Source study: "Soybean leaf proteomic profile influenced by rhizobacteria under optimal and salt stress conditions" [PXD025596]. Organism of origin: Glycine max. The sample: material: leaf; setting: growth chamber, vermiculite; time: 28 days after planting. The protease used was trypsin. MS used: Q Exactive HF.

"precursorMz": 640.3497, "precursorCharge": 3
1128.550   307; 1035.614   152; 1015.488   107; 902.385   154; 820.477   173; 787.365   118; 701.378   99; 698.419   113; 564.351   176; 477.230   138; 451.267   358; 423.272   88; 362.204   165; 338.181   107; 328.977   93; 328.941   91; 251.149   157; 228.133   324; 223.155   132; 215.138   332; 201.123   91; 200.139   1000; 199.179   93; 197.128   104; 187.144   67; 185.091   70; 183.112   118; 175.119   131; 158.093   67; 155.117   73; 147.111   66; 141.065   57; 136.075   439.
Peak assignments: 147.11 = y1, 362.20 = y3, 477.23 = y4, 787.37 = y6, 902.39 = y7, 1015.49 = y8, 1128.55 = y9, 228.13 = b2, 200.14 = a2, 183.11 = LS-18 internal, 201.12 = LS internal, 223.16 = LH-28 internal, 251.15 = LH internal, 338.18 = SLH internal, 451.27 = LSLH internal, 136.08 = immonium Y
Best candidate: NLLSLHILLDYFDNTK - 0.99
Calculated mass: 1918.0200 Da | Precursor mass error: +3.8 ppm | Bonds covered: 8 of 15 | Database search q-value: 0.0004 | Stretches of unproven order: N1-L2, L3-I7, Y11-F12, N14-T15